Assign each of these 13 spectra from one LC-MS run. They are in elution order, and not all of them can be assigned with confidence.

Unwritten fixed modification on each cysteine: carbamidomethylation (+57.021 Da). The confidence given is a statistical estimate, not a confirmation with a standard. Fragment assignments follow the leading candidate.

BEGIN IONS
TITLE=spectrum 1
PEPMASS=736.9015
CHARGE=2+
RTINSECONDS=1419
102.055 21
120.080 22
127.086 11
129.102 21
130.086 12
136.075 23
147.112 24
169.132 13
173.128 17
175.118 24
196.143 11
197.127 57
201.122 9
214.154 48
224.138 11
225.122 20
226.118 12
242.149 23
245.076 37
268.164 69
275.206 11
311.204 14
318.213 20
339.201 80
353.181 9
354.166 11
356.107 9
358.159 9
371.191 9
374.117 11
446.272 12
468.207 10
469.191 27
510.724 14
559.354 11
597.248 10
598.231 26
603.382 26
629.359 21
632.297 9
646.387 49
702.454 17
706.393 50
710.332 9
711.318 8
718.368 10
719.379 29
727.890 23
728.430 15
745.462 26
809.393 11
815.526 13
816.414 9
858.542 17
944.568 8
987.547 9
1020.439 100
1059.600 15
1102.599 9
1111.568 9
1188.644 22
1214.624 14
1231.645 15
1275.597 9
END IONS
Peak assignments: y1 = 147.11 | y2 = 318.21 | y3 = 446.27 | y4 = 559.35 | y5 = 646.39 | y6 = 745.46 | y7 = 858.54 | y9 = 1102.60 | y10 = 1231.65 | b2 = 242.15 | b3 = 371.19 | y1-H2O = 129.10 | y1-NH3 = 130.09 | y5-NH3 = 629.36 | y6-NH3 = 728.43 | y10-NH3 = 1214.62 | b2-H2O = 224.14 | b2-NH3 = 225.12 | b3-H2O = 353.18 | b3-NH3 = 354.17 | b4-H2O = 468.21 | b4-NH3 = 469.19 | b5-H2O = 597.25 | b5-NH3 = 598.23 | b6-H2O = 710.33 | b6-NH3 = 711.32 | b7-H2O = 809.39 | a2 = 214.15 | precursor-H2O++ = 727.89 | internal-EDE-H2O = 356.11 | internal-LED = 358.16 | internal-EDE = 374.12 | imm. E = 102.06
Call: QLEDELVSLQK[Carbamyl]K
Probability: 90%
Error: +0.2 ppm
Backbone bonds with an ion: 9 of 11
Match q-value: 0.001
Observed mass: 1471.788 Da

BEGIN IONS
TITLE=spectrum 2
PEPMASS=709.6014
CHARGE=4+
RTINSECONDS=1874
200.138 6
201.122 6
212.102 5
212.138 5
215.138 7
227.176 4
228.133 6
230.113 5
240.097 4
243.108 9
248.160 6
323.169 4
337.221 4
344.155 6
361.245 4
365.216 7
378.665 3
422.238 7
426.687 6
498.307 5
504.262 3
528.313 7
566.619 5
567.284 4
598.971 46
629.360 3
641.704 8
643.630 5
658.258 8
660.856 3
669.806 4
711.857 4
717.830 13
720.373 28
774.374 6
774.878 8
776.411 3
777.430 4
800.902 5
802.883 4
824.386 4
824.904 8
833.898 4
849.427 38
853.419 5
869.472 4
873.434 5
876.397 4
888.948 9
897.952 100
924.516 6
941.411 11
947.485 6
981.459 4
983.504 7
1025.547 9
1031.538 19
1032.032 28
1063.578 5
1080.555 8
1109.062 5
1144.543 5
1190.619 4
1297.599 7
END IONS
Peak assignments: y2 = 248.16 | y3 = 361.25 | y4 = 498.31 | y7 = 869.47 | y13++ = 800.90 | y14++ = 849.43 | y14+++ = 566.62 | y15++ = 897.95 | y15+++ = 598.97 | y16++ = 947.49 | y18++ = 1031.54 | y19+++ = 720.37 | b3 = 243.11 | b4 = 344.16 | b11 = 941.41 | y15-H2O++ = 888.95 | b8-H2O = 658.26 | internal-QT-H2O = 212.10 | internal-LT = 215.14 | internal-QT = 230.11 | internal-GPPA = 323.17 | internal-PPAV = 365.22 | y18++ isotope = 1032.03
Call: GGQTGSMGPPAVPPSFRPEDELEHLTK via the M+1 peak
Probability: 90%
Backbone bonds with an ion: 12 of 26
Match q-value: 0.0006
Observed mass: 2834.376 Da (M+1 peak)

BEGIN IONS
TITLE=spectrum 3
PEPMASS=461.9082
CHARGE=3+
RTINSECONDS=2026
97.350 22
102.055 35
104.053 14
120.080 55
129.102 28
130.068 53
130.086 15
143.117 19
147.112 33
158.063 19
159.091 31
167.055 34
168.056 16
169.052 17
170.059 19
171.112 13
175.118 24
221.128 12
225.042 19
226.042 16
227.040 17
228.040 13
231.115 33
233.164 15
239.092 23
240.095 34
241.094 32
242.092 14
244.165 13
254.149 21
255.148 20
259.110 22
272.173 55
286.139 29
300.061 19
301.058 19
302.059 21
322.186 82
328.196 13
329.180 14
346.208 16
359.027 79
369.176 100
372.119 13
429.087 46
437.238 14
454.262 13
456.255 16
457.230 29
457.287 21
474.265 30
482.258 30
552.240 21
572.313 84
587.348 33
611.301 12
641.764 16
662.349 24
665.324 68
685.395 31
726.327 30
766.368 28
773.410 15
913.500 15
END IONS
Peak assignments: y1 = 147.11 | y3 = 346.21 | y4 = 474.27 | y5 = 587.35 | y7 = 773.41 | b2 = 254.15 | b3 = 369.18 | b4 = 482.26 | b5 = 611.30 | b6 = 726.33 | y1-H2O = 129.10 | y1-NH3 = 130.09 | y3-H2O = 328.20 | y3-NH3 = 329.18 | y4-H2O = 456.26 | a4 = 454.26 | imm. E = 102.06
Call: [Delta:H(2)C(2)]-LNDLEDALQQAK
Probability: 90%
Error: -1.0 ppm
Backbone bonds with an ion: 9 of 11
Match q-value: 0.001
Observed mass: 1382.703 Da

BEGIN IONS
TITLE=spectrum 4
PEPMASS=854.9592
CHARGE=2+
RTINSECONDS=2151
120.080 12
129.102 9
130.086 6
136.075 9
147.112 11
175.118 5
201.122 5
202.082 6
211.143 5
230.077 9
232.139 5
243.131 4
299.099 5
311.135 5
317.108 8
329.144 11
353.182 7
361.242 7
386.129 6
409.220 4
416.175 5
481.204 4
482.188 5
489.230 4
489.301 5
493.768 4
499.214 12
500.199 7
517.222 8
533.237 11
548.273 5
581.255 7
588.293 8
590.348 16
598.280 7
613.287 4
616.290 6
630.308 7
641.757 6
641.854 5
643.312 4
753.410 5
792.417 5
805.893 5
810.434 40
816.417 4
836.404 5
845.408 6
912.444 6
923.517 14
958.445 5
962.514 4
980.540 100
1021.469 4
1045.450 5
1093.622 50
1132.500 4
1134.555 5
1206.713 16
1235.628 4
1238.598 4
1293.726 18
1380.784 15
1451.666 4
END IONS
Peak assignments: y1 = 147.11 | y3 = 361.24 | y4 = 489.30 | y5 = 590.35 | y6 = 753.41 | y7 = 810.43 | y8 = 923.52 | y9 = 980.54 | y10 = 1093.62 | y11 = 1206.71 | y12 = 1293.73 | y13 = 1380.78 | b3 = 329.14 | b4 = 416.18 | b6 = 616.29 | y1-H2O = 129.10 | y1-NH3 = 130.09 | y7-H2O = 792.42 | b3-H2O = 311.14 | b6-H2O = 598.28 | a6 = 588.29 | internal-SL = 201.12 | internal-NS = 202.08 | internal-N[Deamidated]N = 230.08 | internal-N[Deamidated]NS-H2O = 299.10 | internal-N[Deamidated]NS = 317.11 | imm. Y = 136.08
Call: VN[Deamidated]NSSLIGLGYTQTLK
Probability: 80%
Could also be: VNN[Deamidated]SSLIGLGYTQTLK (prob. 20%)
Localization is not certain.
Observed mass: 1707.904 Da

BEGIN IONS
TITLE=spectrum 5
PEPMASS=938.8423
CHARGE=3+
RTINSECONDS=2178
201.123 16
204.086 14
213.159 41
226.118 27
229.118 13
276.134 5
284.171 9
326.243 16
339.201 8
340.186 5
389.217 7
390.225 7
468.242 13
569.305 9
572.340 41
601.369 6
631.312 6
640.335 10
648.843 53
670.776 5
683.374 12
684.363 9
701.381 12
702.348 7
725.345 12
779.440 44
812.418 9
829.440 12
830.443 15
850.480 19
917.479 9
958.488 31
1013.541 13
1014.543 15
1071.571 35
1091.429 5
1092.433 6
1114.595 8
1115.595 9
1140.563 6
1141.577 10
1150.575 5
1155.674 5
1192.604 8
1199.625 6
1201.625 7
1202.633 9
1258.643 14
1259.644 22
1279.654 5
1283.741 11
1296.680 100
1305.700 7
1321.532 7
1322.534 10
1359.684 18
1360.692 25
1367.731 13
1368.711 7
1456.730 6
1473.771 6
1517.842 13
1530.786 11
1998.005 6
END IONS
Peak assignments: y5 = 572.34 | y6 = 701.38 | y7 = 829.44 | y8 = 958.49 | y9 = 1071.57 | y10 = 1199.63 | y11 = 1296.68 | y11++ = 648.84 | y12 = 1367.73 | y12++ = 684.36 | y13 = 1530.79 | y17 = 1998.01 | b2 = 213.16 | b3 = 326.24 | b5 = 601.37 | b10 = 1155.67 | b11 = 1283.74 | b13 = 1517.84 | y6-H2O = 683.37 | y7-NH3 = 812.42 | y11-NH3 = 1279.65 | y11-NH3++ = 640.34 | internal-PQ = 226.12 | internal-FQ = 276.13 | internal-PQL = 339.20 | internal-PEI = 340.19 | internal-IFQ = 389.22 | internal-PEIQ = 468.24 | internal-PEIQY = 631.31 | internal-PEIQYA = 702.35 | internal-PQLEQE = 725.35 | y7 isotope = 830.44
Call: IVIFQSKPEIQYAPQLEQEPTNLK via the M+1 peak
Probability: 99%
Backbone bonds with an ion: 14 of 23
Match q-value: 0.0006
Observed mass: 2813.505 Da (M+1 peak)

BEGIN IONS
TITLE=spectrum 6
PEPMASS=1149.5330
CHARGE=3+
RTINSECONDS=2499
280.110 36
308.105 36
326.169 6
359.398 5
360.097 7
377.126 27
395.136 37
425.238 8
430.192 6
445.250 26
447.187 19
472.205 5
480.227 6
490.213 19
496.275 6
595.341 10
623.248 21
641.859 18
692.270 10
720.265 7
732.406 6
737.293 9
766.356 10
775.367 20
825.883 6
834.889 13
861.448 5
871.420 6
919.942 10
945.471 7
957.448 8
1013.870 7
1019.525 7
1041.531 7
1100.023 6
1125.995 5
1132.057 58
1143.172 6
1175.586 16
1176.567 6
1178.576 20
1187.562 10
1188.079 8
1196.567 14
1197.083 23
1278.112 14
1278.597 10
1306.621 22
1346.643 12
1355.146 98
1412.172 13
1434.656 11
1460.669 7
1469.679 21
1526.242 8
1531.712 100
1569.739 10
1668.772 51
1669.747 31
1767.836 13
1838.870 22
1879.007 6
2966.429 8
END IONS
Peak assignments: y4 = 445.25 | y8 = 775.37 | y10 = 945.47 | y12 = 1175.59 | y15 = 1434.66 | y16 = 1531.71 | y16++ = 766.36 | y17 = 1668.77 | y17++ = 834.89 | y18 = 1767.84 | y19 = 1838.87 | y19++ = 919.94 | y23++ = 1132.06 | y24++ = 1196.57 | y25++ = 1278.11 | y26++ = 1306.62 | y27++ = 1355.15 | y28++ = 1412.17 | y29++ = 1469.68 | y31++ = 1569.74 | b2 = 308.11 | b3 = 395.14 | b5 = 623.25 | b6 = 737.29 | y17-H2O++ = 825.88 | y27-NH3++ = 1346.64 | y29-H2O++ = 1460.67 | b3-H2O = 377.13 | b4-H2O = 490.21 | b6-NH3 = 720.27 | a2 = 280.11 | internal-PEV = 326.17 | internal-PEVV = 425.24 | internal-SIDN = 430.19 | internal-PGYE = 447.19 | internal-PEVVA = 496.28 | internal-PEVVAV = 595.34
Call: CFSIDNPGYEPEVVAVHPSGDMVAVGGTDGNVR via the M+1 peak
Probability: 99%
Backbone bonds with an ion: 18 of 32
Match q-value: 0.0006
Observed mass: 3445.577 Da (M+1 peak)

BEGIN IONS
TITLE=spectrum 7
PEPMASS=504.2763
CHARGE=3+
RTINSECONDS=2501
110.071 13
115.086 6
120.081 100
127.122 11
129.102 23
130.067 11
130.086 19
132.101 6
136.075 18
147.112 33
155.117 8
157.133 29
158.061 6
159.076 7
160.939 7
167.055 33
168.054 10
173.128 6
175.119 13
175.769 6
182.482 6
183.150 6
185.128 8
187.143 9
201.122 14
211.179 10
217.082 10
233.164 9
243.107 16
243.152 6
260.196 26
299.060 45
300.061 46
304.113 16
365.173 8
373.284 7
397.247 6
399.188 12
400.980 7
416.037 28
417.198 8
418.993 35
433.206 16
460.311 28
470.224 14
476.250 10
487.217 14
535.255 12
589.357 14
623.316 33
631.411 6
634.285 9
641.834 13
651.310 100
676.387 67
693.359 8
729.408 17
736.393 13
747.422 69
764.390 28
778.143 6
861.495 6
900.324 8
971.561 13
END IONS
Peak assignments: y1 = 147.11 | y2 = 260.20 | y3 = 373.28 | y3++ = 187.14 | y4 = 460.31 | y5 = 589.36 | y6 = 676.39 | y7 = 747.42 | b1 = 155.12 | b3 = 433.21 | b5 = 651.31 | b6 = 764.39 | y1-H2O = 129.10 | y1-NH3 = 130.09 | y7-H2O = 729.41 | b4-NH3 = 487.22 | b5-NH3 = 634.29 | a1 = 127.12 | a5 = 623.32 | internal-LA-CO = 157.13 | internal-AS = 159.08 | internal-SL-CO = 173.13 | internal-LA = 185.13 | internal-SL = 201.12 | internal-SE = 217.08 | internal-SES = 304.11 | internal-SESL = 417.20 | imm. F = 120.08 | imm. Y = 136.08
Call: [Delta:H(2)C(2)]-KYDAFLASESLIK
Probability: 90%
Error: -0.5 ppm
Backbone bonds with an ion: 10 of 12
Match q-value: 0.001
Observed mass: 1509.807 Da

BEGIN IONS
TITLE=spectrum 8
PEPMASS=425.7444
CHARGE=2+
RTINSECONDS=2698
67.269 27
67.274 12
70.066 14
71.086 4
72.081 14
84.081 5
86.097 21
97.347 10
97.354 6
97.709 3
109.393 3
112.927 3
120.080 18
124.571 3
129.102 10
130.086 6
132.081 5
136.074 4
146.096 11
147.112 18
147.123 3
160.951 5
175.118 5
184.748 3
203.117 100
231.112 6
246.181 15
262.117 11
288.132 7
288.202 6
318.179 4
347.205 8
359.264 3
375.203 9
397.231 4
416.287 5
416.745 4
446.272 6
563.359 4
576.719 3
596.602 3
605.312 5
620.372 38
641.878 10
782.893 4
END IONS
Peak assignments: y1 = 147.11 | y2 = 246.18 | y3 = 359.26 | y4 = 416.29 | y5 = 563.36 | y6 = 620.37 | b2 = 231.11 | b3 = 288.13 | b6 = 605.31 | y1-H2O = 129.10 | y1-NH3 = 130.09 | a2 = 203.12 | precursor-H2O++ = 416.75 | internal-GFG = 262.12 | internal-FGL = 318.18 | internal-GFGL = 375.20 | imm. V = 72.08 | imm. K-NH3 = 84.08 | imm. L/I = 86.10 | imm. F = 120.08
Call: [Delta:H(2)C(2)]-GFGFGLVK
Probability: 80%
Observed mass: 849.474 Da

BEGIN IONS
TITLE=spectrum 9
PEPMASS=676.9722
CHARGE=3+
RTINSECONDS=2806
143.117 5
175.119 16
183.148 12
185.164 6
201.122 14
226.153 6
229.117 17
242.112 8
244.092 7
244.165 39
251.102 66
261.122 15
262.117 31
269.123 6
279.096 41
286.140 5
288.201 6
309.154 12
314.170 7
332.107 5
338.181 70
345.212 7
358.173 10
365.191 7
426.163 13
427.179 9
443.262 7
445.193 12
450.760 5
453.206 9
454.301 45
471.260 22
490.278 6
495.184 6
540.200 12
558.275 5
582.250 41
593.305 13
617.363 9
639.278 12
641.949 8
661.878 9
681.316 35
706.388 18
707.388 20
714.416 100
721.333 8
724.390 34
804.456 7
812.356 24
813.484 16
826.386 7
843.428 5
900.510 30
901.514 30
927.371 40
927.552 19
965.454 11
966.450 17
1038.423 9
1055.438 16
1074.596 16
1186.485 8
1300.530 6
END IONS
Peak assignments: -
Call: no peptide assigned
Observed mass: 2027.895 Da

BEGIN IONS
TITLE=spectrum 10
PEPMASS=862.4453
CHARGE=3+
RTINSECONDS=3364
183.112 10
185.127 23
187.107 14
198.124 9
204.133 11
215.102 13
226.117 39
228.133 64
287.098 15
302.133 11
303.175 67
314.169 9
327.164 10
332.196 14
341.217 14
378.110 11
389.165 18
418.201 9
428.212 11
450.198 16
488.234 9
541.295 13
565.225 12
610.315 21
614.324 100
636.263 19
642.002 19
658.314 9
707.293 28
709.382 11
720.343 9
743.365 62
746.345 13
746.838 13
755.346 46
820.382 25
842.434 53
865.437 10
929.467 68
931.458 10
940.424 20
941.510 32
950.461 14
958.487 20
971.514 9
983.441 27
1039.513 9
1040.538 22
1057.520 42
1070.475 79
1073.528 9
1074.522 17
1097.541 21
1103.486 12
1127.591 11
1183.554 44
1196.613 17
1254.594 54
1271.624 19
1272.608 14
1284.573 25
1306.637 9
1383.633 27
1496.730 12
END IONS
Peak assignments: y2 = 303.18 | y3 = 418.20 | y5 = 614.32 | y6 = 743.37 | y8 = 929.47 | y9 = 1057.52 | y11 = 1271.62 | b2 = 185.13 | b3 = 332.20 | b8 = 842.43 | b9 = 941.51 | b11 = 1127.59 | y9-H2O = 1039.51 | y11-NH3 = 1254.59 | b12-H2O = 1196.61 | internal-SVD = 302.13 | internal-VDV = 314.17 | internal-SSVD = 389.17 | internal-PQN[Deamidated]GLV = 610.32
Call: AIFPQN[Deamidated]GLVVSSVDVQSVEPVDQR via the M+1 peak
Probability: 85%
Backbone bonds with an ion: 12 of 23
Observed mass: 2584.314 Da (M+1 peak)

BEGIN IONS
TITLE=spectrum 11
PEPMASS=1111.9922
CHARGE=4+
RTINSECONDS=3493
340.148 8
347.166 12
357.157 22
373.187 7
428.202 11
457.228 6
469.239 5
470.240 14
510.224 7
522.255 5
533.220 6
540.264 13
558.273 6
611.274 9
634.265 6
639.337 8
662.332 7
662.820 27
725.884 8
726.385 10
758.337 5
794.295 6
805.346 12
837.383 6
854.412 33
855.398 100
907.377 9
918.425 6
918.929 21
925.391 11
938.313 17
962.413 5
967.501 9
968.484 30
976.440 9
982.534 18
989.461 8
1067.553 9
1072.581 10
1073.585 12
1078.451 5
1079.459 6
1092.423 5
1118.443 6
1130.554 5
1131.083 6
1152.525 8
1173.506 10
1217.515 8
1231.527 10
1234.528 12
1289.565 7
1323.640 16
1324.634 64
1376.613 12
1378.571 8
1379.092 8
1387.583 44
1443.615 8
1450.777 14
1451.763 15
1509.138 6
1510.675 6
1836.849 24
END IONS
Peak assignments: y6 = 805.35 | y7 = 918.43 | y8 = 989.46 | y9 = 1152.53 | y11 = 1376.61 | y15 = 1836.85 | y15++ = 918.93 | y16++ = 976.44 | y19++ = 1173.51 | y23++ = 1387.58 | y23+++ = 925.39 | y25++ = 1509.14 | b4 = 457.23 | b5 = 558.27 | y23-H2O++ = 1378.57 | b3-H2O = 340.15 | b5-H2O = 540.26 | b6-H2O = 639.34
Call: EEVVTVGNSVDQGLN[Deamidated]QPTDDSCFDPYTVSHYAIGEEWER via the M+1 peak
Probability: 40%
Could also be: EEVVTVGN[Deamidated]SVDQGLNQPTDDSCFDPYTVSHYAIGEEWER via the M+1 peak (prob. 30%); EEVVTVGNSVDQGLNQ[Deamidated]PTDDSCFDPYTVSHYAIGEEWER via the M+1 peak (prob. 10%); EEVVTVGNSVDQ[Deamidated]GLNQPTDDSCFDPYTVSHYAIGEEWER via the M+1 peak (prob. 5%)
Observed mass: 4443.940 Da (M+1 peak)

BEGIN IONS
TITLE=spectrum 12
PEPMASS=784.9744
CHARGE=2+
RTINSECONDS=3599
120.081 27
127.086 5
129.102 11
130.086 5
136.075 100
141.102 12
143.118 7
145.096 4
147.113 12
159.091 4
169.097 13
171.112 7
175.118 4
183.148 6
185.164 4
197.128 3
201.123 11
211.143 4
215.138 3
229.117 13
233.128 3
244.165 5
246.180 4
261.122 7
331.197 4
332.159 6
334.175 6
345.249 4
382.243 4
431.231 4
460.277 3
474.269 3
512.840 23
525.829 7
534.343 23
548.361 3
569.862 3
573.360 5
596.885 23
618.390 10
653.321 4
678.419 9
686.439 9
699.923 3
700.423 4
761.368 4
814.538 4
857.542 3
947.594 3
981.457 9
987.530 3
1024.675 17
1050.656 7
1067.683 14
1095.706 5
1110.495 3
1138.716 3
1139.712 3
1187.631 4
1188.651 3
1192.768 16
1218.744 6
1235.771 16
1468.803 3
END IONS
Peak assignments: y1 = 147.11 | y2 = 246.18 | y3 = 345.25 | y4 = 460.28 | y5 = 573.36 | y6 = 686.44 | y7 = 857.54 | y9 = 1067.68 | y9++ = 534.34 | y10 = 1138.72 | y10++ = 569.86 | y11 = 1235.77 | y11++ = 618.39 | y12++ = 699.92 | b2 = 171.11 | b3 = 334.18 | b4 = 431.23 | y1-H2O = 129.10 | y1-NH3 = 130.09 | y9-NH3 = 1050.66 | y9-NH3++ = 525.83 | y11-NH3 = 1218.74 | a2 = 143.12 | internal-PA-CO = 141.10 | internal-PA = 169.10 | internal-PL-CO = 183.15 | internal-ID-CO = 201.12 | internal-PL = 211.14 | internal-ID = 229.12 | internal-YP-CO = 233.13 | internal-YP = 261.12 | internal-YPA = 332.16 | internal-PLK[Carbamyl] = 382.24 | imm. Y = 136.08 | y12++ isotope = 700.42 | y10 isotope = 1139.71
Call: GLYPAPLK[Carbamyl]IIDVVK
Probability: 90%
Error: +0.3 ppm
Backbone bonds with an ion: 11 of 13
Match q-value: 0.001
Observed mass: 1567.934 Da

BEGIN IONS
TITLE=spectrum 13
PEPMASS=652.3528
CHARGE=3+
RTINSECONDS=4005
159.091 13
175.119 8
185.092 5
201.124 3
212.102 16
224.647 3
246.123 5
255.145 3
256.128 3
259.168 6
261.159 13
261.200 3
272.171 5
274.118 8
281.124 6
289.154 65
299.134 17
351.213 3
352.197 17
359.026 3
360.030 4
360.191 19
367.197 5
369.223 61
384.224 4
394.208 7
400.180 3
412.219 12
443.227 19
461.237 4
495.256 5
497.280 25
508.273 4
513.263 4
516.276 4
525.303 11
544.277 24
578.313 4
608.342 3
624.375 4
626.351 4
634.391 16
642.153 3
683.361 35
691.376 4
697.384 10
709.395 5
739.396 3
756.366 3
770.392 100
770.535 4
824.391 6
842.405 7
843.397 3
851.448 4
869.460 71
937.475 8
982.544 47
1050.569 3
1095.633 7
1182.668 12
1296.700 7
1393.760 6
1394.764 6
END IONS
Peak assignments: y1 = 175.12 | y2 = 272.17 | y3 = 369.22 | y4 = 497.28 | y5 = 683.36 | y6 = 770.39 | y7 = 869.46 | y8 = 982.54 | y9 = 1095.63 | y10 = 1182.67 | y11 = 1296.70 | y12 = 1393.76 | y12++ = 697.38 | b2 = 289.15 | b3 = 360.19 | b4 = 461.24 | y2-NH3 = 255.15 | y3-H2O = 351.21 | y3-NH3 = 352.20 | y7-H2O = 851.45 | y13-NH3++ = 739.40 | b4-H2O = 443.23 | b5-H2O = 544.28 | b8-H2O = 842.41 | a2 = 261.16 | internal-SL = 201.12 | internal-PN = 212.10 | internal-SW-CO = 246.12 | internal-SW = 274.12 | internal-PNS-H2O = 281.12 | internal-PNS = 299.13 | internal-TPNS = 400.18 | internal-PNSL = 412.22 | internal-PNSLL = 525.30 | imm. W = 159.09 | y12 isotope = 1394.76
Call: [Formyl]-FLATTPNSLLVSWQPPR
Probability: 75%
Observed mass: 1954.037 Da

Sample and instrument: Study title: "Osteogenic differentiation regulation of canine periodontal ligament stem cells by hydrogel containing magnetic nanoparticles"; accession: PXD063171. The material is from Canis lupus lupus. Recorded for this sample: material: periodontal ligament stem cells. Proteolysis: trypsin. Run on Q Exactive.